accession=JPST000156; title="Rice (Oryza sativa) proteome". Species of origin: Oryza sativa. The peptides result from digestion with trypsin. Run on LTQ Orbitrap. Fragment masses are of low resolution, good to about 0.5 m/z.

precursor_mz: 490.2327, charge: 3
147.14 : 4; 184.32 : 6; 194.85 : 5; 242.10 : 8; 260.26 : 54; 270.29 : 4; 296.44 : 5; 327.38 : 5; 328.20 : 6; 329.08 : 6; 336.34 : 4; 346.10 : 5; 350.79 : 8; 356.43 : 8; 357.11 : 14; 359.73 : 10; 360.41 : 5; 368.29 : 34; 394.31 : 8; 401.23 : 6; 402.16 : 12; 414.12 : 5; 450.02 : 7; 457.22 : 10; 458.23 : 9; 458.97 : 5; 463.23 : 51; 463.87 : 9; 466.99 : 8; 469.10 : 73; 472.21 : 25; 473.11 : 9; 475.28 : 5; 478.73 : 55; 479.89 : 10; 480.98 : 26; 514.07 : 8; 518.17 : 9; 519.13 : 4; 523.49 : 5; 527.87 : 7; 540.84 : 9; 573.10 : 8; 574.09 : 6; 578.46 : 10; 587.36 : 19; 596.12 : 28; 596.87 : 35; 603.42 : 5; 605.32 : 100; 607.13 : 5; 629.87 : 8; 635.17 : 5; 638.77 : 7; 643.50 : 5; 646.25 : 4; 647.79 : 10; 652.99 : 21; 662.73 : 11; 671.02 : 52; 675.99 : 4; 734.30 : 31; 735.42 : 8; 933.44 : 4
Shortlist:
1) KM(ox)KDTDSEEELK | almost certain, 99%
Formula: C59H101N15O26S
Calculated monoisotopic mass: 1467.6763 Da
Matched intensity: 30%
Bonds covered: 6 of 11
Fragment ions: 147.14 (y1) | 242.10 (y2-H2O) | 260.26 (y2) | 518.17 (y4) | 540.84 (b9++) | 605.32 (b10++) | 652.99 (b11-H2O++) | 671.02 (y11++) | 734.30 (y6)